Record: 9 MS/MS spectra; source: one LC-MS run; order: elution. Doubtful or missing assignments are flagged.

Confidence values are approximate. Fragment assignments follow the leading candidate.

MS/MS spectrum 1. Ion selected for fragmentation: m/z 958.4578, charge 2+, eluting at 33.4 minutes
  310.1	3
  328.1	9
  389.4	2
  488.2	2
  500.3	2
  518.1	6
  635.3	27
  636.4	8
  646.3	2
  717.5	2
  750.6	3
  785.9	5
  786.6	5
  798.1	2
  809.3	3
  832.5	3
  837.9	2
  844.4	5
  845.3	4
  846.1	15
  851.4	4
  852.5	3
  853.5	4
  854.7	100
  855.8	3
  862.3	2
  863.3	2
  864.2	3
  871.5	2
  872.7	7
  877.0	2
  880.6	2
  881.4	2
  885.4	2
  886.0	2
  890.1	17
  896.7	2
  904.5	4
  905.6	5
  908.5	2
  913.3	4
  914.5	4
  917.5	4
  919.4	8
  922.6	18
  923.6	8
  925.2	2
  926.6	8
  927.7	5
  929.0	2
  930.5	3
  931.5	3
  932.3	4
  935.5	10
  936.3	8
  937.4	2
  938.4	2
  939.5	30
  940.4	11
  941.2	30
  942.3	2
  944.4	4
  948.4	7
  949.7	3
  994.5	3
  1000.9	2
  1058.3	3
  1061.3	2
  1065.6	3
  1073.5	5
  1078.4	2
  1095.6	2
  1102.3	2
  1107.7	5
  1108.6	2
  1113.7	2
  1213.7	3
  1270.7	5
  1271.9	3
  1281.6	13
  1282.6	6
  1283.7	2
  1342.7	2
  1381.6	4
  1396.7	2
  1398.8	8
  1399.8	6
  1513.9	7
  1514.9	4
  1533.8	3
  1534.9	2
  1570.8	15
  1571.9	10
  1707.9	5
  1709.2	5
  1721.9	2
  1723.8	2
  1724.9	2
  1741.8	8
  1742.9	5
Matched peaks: 389.4 (y3), 500.3 (b5-H2O), 518.1 (b5), 635.3 (y5), 636.4 (y5 iso1), 646.3 (b6), 750.6 (y6), 785.9 (y13++), 809.3 (b7), 851.4 (y7), 854.7 (y14++), 890.1 (y15++), 904.5 (y8-H2O), 905.6 (y8-NH3), 922.6 (y8), 923.6 (y8 iso1), 994.5 (b8), 1065.6 (b9), 1107.7 (y9), 1108.6 (y9 iso1), 1270.7 (y10), 1271.9 (y10 iso1), 1281.6 (b11), 1282.6 (b11 iso1), 1381.6 (y11-NH3), 1398.8 (y11), 1399.8 (y11 iso1), 1513.9 (y12), 1514.9 (y12 iso1), 1570.8 (y13), 1571.9 (y13 iso1), 1707.9 (y14), 1741.8 (b15), 1742.9 (b15 iso1)
Peptide call: HAHGDQYK(+57.02)ATDFVVDR (0.90)

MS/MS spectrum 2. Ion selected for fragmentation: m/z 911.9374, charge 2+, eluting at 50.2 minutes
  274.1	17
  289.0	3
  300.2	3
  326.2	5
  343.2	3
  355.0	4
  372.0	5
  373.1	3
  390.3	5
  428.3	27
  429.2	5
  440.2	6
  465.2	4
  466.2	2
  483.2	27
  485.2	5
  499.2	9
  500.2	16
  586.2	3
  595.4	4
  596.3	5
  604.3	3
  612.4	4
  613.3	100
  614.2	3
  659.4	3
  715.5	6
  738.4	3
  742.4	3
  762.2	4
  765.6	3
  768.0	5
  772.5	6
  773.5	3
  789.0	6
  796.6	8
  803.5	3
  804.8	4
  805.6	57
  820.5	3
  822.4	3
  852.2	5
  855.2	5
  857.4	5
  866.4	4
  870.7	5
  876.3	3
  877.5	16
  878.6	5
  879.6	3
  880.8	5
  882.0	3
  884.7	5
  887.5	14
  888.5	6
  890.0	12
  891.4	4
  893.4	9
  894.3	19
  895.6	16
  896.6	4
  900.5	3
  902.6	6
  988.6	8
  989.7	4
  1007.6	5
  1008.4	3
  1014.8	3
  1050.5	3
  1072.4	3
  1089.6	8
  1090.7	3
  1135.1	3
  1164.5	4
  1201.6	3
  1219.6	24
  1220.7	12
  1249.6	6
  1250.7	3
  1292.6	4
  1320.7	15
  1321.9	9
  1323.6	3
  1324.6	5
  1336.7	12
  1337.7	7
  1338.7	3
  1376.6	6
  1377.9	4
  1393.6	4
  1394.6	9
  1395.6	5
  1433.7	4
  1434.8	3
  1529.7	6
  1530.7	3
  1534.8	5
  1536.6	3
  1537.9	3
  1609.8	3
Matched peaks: 289.0 (b2), 390.3 (b3), 485.2 (b4-H2O), 586.2 (b5-H2O), 604.3 (b5), 1007.6 (y8), 1008.4 (y8 iso1), 1201.6 (y10-H2O), 1219.6 (y10), 1220.7 (y10 iso1), 1320.7 (y11), 1321.9 (y11 iso1), 1433.7 (y12), 1434.8 (y12 iso1), 1529.7 (b13), 1530.7 (b13 iso1), 1534.8 (y13)
Peptide call: (+57.02)-C(+57.02)ATITPDEARVEEFK (0.40)

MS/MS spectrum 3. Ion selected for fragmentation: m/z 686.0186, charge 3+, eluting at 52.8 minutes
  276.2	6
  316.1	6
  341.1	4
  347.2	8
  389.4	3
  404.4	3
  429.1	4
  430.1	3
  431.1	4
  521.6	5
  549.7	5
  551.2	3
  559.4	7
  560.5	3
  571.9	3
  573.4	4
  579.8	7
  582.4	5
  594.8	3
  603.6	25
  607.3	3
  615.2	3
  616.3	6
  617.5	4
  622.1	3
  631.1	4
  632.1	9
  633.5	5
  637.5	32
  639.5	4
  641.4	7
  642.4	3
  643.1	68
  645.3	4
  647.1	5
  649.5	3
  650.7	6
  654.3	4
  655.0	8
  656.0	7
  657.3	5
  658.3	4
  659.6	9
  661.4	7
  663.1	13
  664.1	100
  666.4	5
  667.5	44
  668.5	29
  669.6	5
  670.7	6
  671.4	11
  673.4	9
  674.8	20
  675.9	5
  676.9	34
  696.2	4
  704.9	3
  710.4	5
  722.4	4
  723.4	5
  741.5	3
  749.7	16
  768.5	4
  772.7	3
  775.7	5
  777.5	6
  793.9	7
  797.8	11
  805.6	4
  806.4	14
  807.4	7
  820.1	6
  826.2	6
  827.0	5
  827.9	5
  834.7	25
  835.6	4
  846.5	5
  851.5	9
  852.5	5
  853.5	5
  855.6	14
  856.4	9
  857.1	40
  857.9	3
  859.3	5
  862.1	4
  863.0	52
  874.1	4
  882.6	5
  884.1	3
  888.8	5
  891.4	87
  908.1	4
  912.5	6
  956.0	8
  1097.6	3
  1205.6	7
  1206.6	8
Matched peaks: 276.2 (b2), 347.2 (y3), 559.4 (y5), 560.5 (y5 iso1), 603.6 (y10++ or b9++), 666.4 (b5), 722.4 (y6), 749.7 (b11++), 797.8 (b12++), 834.7 (y13++), 851.5 (y7 or b6), 855.6 (b13++), 891.4 (y14++)
Peptide call: FKLNYK(+57.02)PQEEYPDLSK (0.70)

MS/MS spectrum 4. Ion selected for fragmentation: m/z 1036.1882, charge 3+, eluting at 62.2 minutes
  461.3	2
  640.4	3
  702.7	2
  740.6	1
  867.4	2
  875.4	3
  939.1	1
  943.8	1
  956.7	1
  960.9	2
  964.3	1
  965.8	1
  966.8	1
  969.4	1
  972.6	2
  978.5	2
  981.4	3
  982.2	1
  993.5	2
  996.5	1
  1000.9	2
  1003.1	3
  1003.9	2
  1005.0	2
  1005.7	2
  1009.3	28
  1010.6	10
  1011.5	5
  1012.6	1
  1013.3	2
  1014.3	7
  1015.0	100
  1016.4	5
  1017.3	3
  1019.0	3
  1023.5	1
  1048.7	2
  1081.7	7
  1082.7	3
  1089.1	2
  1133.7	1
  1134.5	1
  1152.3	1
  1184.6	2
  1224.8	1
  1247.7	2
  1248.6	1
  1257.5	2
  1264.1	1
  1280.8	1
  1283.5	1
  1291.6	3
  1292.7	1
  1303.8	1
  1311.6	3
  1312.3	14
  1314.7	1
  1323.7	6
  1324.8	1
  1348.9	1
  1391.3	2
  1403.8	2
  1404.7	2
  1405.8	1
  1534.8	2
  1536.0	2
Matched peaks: 640.4 (b6), 867.4 (y7), 993.5 (b10-NH3), 1010.6 (b10), 1011.5 (b10 iso1), 1081.7 (b11), 1082.7 (b11 iso1), 1247.7 (y10), 1248.6 (y10 iso1), 1312.3 (y24++)
Peptide call: RVIISAPSADAPM(+15.99)FVMGVNHEKYDNSLK at M+1 (0.60); alternatively RVIISAPSADAPM(+15.99)FVMGVN(+0.98)HEKYDNSLK (0.10); alternatively RVIISAPSADAPMFVM(+15.99)GVN(+0.98)HEKYDNSLK (0.10)

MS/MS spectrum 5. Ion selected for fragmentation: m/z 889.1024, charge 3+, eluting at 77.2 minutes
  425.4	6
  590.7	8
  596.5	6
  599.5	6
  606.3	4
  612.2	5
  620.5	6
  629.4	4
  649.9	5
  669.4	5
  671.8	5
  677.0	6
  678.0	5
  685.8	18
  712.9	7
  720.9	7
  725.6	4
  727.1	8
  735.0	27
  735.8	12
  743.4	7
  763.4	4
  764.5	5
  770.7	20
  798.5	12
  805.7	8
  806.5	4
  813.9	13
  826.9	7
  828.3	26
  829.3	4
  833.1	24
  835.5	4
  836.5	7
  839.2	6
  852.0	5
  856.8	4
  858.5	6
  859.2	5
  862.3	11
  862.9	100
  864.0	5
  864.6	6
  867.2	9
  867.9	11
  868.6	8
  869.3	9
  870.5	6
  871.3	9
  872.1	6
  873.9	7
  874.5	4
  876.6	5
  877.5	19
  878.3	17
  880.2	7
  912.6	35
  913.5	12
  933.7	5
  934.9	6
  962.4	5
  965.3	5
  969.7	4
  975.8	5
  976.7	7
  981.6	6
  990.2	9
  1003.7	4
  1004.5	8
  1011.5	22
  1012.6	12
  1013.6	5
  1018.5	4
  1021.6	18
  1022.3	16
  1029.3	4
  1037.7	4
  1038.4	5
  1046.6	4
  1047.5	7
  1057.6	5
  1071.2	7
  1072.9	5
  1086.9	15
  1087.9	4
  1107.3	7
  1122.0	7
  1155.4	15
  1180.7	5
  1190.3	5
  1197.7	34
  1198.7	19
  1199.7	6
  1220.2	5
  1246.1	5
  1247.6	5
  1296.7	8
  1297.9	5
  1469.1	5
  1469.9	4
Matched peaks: 425.4 (y3), 669.4 (y5), 685.8 (b11++), 735.0 (b12++), 770.7 (y18+++ or y12-NH3++), 798.5 (y6), 828.3 (b13++), 877.5 (b14++), 912.6 (y7), 913.5 (y7 iso1), 990.2 (b16-H2O++), 1004.5 (b8-H2O), 1011.5 (y8), 1012.6 (y8 iso1), 1086.9 (y17++), 1155.4 (y18++), 1197.7 (y9), 1198.7 (y9 iso1), 1296.7 (y10)
Peptide call: GIWHNDNK(+57.02)SFLVWVNEEDHLR (0.30); alternatively GIWHND(+57.02)NKSFLVWVNEEDHLR (0.25); alternatively GIWH(+57.02)NDNKSFLVWVNEEDHLR (0.10); alternatively (+57.02)-GIWHNDNKSFLVWVNEEDHLR (0.10)
Positional isomers that this scan does not fully resolve.

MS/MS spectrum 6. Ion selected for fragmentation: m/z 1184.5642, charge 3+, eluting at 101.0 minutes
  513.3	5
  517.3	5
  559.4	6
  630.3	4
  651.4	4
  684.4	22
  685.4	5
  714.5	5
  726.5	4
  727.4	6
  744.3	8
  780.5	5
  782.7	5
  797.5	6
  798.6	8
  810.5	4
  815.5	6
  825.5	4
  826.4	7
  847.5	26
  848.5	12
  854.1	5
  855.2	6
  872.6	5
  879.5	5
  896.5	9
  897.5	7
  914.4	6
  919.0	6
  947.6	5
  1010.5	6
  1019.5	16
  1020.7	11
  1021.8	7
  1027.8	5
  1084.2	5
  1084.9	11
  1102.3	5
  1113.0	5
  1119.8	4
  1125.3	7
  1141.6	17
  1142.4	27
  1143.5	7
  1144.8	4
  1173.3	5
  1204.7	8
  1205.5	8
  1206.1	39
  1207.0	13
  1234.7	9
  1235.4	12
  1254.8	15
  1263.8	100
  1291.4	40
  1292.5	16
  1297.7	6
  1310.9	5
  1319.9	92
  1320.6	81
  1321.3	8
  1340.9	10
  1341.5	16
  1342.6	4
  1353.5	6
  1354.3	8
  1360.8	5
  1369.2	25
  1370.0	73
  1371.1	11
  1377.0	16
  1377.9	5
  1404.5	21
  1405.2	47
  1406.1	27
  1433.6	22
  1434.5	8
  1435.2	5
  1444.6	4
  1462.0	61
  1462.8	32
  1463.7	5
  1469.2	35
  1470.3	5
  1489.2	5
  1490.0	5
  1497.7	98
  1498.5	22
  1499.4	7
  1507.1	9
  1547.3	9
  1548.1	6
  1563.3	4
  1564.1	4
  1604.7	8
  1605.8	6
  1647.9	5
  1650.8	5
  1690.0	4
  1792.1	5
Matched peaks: none made
Peptide call: no confident match

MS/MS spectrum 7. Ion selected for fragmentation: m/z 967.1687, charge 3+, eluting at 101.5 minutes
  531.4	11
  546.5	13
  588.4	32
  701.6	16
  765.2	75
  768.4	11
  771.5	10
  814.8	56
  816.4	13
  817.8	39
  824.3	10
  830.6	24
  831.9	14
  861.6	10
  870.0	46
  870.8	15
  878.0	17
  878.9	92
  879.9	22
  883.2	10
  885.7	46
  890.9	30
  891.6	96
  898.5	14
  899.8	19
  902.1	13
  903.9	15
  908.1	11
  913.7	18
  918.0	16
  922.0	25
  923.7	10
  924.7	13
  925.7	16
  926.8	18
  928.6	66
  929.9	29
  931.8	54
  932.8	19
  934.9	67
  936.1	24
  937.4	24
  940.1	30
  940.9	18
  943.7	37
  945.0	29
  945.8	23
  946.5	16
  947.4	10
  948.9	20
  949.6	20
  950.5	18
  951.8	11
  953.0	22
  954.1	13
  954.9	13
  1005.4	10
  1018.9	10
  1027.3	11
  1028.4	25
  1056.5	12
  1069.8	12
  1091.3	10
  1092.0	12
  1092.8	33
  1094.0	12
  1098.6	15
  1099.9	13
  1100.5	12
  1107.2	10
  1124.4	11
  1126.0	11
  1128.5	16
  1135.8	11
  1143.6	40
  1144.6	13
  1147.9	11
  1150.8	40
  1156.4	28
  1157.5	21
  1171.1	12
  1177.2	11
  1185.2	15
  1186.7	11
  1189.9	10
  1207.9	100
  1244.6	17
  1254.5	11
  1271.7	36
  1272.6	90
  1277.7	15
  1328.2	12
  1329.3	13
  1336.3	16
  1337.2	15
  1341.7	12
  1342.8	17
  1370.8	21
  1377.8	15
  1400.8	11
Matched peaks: 531.4 (y5), 588.4 (y6), 701.6 (y7), 765.2 (y14++), 814.8 (y15++ or b14++), 830.6 (y8), 870.0 (b15-H2O++ or y16-H2O++), 878.9 (b15++ or y16++), 928.6 (y17++), 943.7 (y9), 1056.5 (y10), 1143.6 (y11 or b10), 1150.8 (y21++), 1185.2 (b21++), 1207.9 (y22++), 1271.7 (y12), 1272.6 (b11 or y23++), 1336.3 (y24++), 1341.7 (b24++), 1400.8 (y13)
Peptide call: DIQENDEEAVQ(+0.98)VKEQSILELGSLLAK (0.65); alternatively DIQENDEEAVQVKEQ(+0.98)SILELGSLLAK (0.25)
Positional isomers that this scan does not fully resolve.

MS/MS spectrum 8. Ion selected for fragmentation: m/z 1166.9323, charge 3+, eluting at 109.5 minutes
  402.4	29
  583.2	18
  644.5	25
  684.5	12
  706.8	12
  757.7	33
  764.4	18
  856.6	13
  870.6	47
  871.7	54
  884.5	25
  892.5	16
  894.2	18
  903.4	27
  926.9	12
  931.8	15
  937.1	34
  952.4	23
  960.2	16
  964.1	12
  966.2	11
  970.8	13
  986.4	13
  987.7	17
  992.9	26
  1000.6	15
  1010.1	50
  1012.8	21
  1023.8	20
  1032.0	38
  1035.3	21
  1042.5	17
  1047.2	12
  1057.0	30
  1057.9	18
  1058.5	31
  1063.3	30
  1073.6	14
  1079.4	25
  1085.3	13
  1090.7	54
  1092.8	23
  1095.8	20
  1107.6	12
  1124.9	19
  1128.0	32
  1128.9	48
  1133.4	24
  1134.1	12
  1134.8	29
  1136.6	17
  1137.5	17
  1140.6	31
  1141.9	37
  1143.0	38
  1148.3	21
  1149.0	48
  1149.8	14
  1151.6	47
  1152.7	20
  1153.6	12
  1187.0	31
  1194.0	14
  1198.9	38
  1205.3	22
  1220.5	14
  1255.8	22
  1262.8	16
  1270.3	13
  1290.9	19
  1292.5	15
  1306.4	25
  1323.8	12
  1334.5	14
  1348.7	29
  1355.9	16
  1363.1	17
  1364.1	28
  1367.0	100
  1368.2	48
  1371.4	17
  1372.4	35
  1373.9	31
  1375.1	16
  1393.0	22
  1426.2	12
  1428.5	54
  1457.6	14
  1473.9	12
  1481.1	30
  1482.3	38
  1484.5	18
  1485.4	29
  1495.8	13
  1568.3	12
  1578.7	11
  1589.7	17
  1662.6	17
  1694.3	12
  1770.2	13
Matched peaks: 402.4 (y3), 644.5 (y5), 757.7 (y6), 856.6 (y16++), 870.6 (y7), 894.2 (b16++), 1063.3 (y20++), 1090.7 (b9), 1128.0 (y10 or y21++), 1141.9 (b21-H2O++), 1198.9 (y11), 1334.5 (y25++), 1355.9 (b12-H2O), 1367.0 (y13), 1368.2 (y13 iso1), 1371.4 (b26++), 1373.9 (b12), 1375.1 (b12 iso1), 1481.1 (y14), 1484.5 (b28++), 1662.6 (b31++)
Peptide call: DVLFLKDC(+57.02)VGPEVENAC(+57.02)ANPAAGTVILLENLR at M+1 (0.45); alternatively DVLFLKDC(+57.02)VGPEVEN(+0.98)AC(+57.02)ANPAAGTVILLENLR (0.20); alternatively DVLFLKDC(+57.02)VGPEVENAC(+57.02)AN(+0.98)PAAGTVILLENLR (0.10)

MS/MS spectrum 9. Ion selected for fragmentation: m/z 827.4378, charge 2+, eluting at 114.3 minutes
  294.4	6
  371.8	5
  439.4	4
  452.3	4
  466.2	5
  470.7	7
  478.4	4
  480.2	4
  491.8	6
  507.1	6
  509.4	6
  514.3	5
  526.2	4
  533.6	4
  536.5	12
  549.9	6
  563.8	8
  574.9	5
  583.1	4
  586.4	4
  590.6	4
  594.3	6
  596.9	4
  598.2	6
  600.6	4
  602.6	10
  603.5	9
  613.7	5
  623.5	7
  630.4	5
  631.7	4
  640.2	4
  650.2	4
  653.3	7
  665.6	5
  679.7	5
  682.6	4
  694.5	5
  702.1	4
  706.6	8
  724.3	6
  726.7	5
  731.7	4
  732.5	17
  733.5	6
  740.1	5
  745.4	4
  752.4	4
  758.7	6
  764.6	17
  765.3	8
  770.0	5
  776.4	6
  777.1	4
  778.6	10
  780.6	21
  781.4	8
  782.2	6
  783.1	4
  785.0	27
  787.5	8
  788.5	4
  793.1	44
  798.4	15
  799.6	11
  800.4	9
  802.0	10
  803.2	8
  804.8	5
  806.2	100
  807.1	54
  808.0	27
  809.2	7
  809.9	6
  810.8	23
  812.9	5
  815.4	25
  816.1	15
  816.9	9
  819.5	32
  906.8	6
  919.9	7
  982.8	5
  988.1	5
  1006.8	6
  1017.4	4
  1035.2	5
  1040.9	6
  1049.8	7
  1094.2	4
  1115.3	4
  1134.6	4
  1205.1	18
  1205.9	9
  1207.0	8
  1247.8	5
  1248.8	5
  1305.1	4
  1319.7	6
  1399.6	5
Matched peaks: 294.4 (y2), 536.5 (y4), 665.6 (y5), 732.5 (y12++), 778.6 (y6), 906.8 (y7), 1205.1 (y10), 1247.8 (b10)
Peptide call: (+43.01)-FC(+57.02)VGLQKIEEIFK (0.40)

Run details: The sample derives from Mus musculus. Soleus muscle proteins, apparently split into soluble and insoluble fractions, tryptic digestion, LC-MS/MS data-dependent acquisition on LTQ Orbitrap Elite; Mascot search against UniProt, 1% FDR; label-free quantification in Progenesis. enzyme=trypsin. Instrument: LTQ Orbitrap Elite, CID. The fragment scans are low resolution (about ±0.5 m/z).